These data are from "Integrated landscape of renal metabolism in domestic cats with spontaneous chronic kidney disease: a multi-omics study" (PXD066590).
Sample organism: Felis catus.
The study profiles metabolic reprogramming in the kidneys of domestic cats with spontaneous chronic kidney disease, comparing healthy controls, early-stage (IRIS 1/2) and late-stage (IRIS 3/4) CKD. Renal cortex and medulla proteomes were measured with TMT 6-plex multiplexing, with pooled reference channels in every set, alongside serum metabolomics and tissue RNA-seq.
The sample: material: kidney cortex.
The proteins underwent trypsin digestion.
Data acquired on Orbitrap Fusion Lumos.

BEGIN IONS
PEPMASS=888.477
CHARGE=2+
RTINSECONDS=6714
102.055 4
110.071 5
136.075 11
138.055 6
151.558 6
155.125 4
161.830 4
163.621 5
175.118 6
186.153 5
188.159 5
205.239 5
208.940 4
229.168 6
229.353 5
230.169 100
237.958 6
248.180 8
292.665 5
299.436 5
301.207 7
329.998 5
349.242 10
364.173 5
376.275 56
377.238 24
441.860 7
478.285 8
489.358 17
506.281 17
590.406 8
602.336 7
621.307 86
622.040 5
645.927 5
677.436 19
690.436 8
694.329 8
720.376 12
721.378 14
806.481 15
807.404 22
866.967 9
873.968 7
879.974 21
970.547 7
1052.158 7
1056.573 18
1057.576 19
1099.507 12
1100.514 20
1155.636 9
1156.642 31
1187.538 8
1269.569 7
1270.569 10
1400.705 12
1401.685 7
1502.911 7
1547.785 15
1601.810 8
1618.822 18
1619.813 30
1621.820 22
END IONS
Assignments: imm E 102.055 | imm Y 136.075 | intact tag 230.169 | a1 349.242 | y1 376.275 | b1 377.238 | a2 478.285 | y2 489.358 | b2 506.281 | y3 590.406 | b3 621.307 | y4 677.436 | b4 720.376 | y5 806.481 | b5 807.404 | y7 1056.573 | y7 isotope 1057.576 | b7 1099.507 | y8 1155.636 | b9-H2O 1269.569 | b9-H2O isotope 1270.569
Candidate: (tmt)-FEDVSYESTLK(tmt)
Confidence in the match: 0.99
Alternative assignments: none in contention
Mods: a TMT 6/10/11-plex tag on the N-terminus and a TMT 6/10/11-plex tag on K11 | Chemical formula: C75[13C]8H128N14[15N]2O26 | Theoretical neutral mass: 1774.9395 Da | Matched intensity: 55% | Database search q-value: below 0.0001 | Protein match: Thimet oligopeptidase (THOP1, A0ABI7YAK7) | Species: Felis catus | Neutral mass: 1774.939 Da